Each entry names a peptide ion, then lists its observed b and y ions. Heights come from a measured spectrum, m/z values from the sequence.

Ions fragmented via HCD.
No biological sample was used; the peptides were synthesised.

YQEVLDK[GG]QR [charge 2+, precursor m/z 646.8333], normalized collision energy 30
175.119 7% <y1+> / 292.129 62% <b2+> / 303.178 7% <y2+>
387.217 3% <y5++> / 421.172 39% <b3+> / 436.751 1% <y6++>
501.272 1% <y7++> / 520.240 8% <b4+> / 545.315 24% <y3+>
565.302 4% <y8++> / 633.324 1% <b5+> / 660.342 41% <y4+>
773.426 65% <y5+> / 872.495 46% <y6+> / 1001.537 100% <y7+>
1129.596 3% <y8+>

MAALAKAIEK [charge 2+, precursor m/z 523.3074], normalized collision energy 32
147.113 47% <y1+> / 203.085 92% <b2+> / 274.122 82% <b3+>
276.155 17% <y2+> / 330.208 5% <y6++> / 386.750 21% <y7++>
387.206 9% <b4+> / 389.239 13% <y3+> / 422.269 69% <y8++>
457.787 54% <y9++> / 460.277 31% <y4+> / 586.338 3% <b6+>
588.372 37% <y5+> / 657.375 17% <b7+> / 659.409 100% <y6+>
770.459 8% <b8+> / 772.493 56% <y7+> / 843.530 87% <y8+>
899.502 8% <b9+> / 914.567 53% <y9+>

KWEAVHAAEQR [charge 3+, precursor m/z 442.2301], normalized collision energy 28
158.094 1% <b2++> / 175.119 8% <y1+> / 287.651 2% <y5++>
303.178 36% <y2+> / 315.182 3% <b2+> / 356.180 56% <y6++>
376.198 47% <b6++> / 405.714 9% <y7++> / 411.716 13% <b7++>
432.220 15% <y3+> / 441.233 27% <y8++> / 444.224 2% <b3+>
447.235 5% <b8++> / 503.257 57% <y4+> / 505.754 48% <y9++>
511.756 6% <b9++> / 515.261 4% <b4+> / 574.294 84% <y5+>
598.794 100% <y10++> / 614.330 27% <b5+> / 711.353 25% <y6+>
751.389 2% <b6+> / 810.422 5% <y7+> / 881.459 9% <y8+>
1010.501 2% <y9+>

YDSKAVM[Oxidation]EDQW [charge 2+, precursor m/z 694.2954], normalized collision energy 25
205.097 100% <y1+> / 279.098 46% <b2+> / 333.156 26% <y2+>
366.130 8% <b3+> / 406.186 3% <b7++> / 448.183 7% <y3+>
470.708 6% <b8++> / 494.225 10% <b4+> / 528.221 37% <b9++>
555.250 2% <y9++> / 565.262 17% <b5+> / 577.225 6% <y4+>
592.250 24% <b10++> / 664.330 49% <b6+> / 724.261 15% <y5+>
811.365 24% <b7+> / 823.329 3% <y6+> / 894.366 2% <y7+>
940.408 16% <b8+> / 1022.461 2% <y8+> / 1055.435 35% <b9+>
1109.493 12% <y9+> / 1183.494 44% <b10+> / 1224.520 4% <y10+>

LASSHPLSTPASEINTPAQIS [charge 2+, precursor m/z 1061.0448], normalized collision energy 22
347.193 9% <y3+> / 496.251 6% <b5+> / 515.282 100% <y5+>
616.330 17% <y6+> / 639.820 1% <b13++> / 696.362 2% <b14++>
706.388 4% <b7+> / 730.373 10% <y7+> / 753.383 2% <b15++>
793.420 4% <b8+> / 803.907 18% <b16++> / 843.457 7% <y8+>
852.434 2% <b17++> / 887.952 9% <b18++> / 894.468 17% <b9+>
951.981 58% <b19++> / 968.984 5% <y19++> / 972.500 2% <y9+>
991.521 2% <b10+> / 1008.523 85% <b20++> / 1059.532 3% <y10+>
1062.558 6% <b11+> / 1149.590 3% <b12+> / 1227.622 9% <y12+>
1278.632 8% <b13+> / 1328.669 1% <y13+> / 1391.717 14% <b14+>
1505.759 10% <b15+> / 1606.807 42% <b16+> / 1625.838 1% <y16+>
1774.897 4% <b18+>

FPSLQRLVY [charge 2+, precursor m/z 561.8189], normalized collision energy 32
182.081 17% <y1+> / 245.128 18% <b2+> / 281.150 6% <y2+>
332.160 6% <b3+> / 365.206 5% <b6++> / 421.748 13% <b7++>
445.245 2% <b4+> / 471.282 11% <b8++> / 488.285 95% <y8++>
550.335 8% <y4+> / 678.393 27% <y5+> / 729.404 4% <b6+>
791.477 25% <y6+> / 842.488 7% <b7+> / 878.509 100% <y7+>
941.557 6% <b8+> / 975.562 28% <y8+>

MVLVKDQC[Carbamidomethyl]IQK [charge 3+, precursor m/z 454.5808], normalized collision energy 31
147.113 24% <y1+> / 231.116 39% <b2+> / 275.171 16% <y2+>
344.200 3% <b3+> / 388.255 7% <y3+> / 460.237 100% <y7++>
509.771 53% <y8++> / 548.286 13% <y4+> / 566.313 61% <y9++>
615.847 33% <y10++> / 676.345 19% <y5+> / 791.372 65% <y6+>
919.467 62% <y7+> / 1018.535 15% <y8+>

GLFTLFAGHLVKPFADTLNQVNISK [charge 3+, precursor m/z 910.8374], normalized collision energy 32
147.113 24% <y1+> / 171.113 41% <b2+> / 234.145 100% <y2+>
318.181 62% <b3+> / 347.229 41% <y3+> / 419.229 69% <b4+>
461.272 80% <y4+> / 532.313 14% <b5+> / 560.340 33% <y5+>
688.399 28% <y6+> / 723.883 15% <y13++> / 787.930 19% <y14++>
802.442 52% <y7+> / 894.007 12% <y16++> / 915.526 28% <y8+>
944.499 28% <b9+> / 962.536 16% <y17++> / 991.047 22% <y18++>
1016.573 44% <y9+> / 1026.565 35% <y19++> / 1057.583 43% <b10+>
1100.100 51% <y20++> / 1131.600 23% <y10+> / 1156.651 82% <b11+>
1202.638 35% <y11+> / 1207.166 17% <y22++> / 1284.746 16% <b12+>
1349.706 20% <y12+> / 1446.759 80% <y13+> / 1574.854 28% <y14+>
1673.922 15% <y15+>